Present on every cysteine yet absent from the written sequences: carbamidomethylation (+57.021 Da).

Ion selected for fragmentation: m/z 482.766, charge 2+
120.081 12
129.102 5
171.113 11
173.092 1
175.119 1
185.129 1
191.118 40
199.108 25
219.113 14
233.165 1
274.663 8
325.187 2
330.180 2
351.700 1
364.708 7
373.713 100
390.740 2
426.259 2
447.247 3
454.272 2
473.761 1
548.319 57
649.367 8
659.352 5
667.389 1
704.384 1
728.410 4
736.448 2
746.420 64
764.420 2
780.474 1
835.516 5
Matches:
1) AFPTPYLR	high
Chemical formula: C47H69N11O11
Precursor neutral mass: 963.517 Da
Fragment matches: 175.119 = y1, 548.319 = y4, 274.663 = y4^2, 649.367 = y5, 325.187 = y5^2, 746.420 = y6, 373.713 = y6^2, 447.247 = y7^2, 219.113 = b2, 728.410 = y6-H2O, 364.708 = y6-H2O^2, 191.118 = a2, 473.761 = p-H2O^2, 171.113 = int PT-CO, 199.108 = int PT, 120.081 = imm F

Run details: Recorded for this sample: run type: standard. Spectra were acquired by HCD fragmentation. Material: synthetic peptides.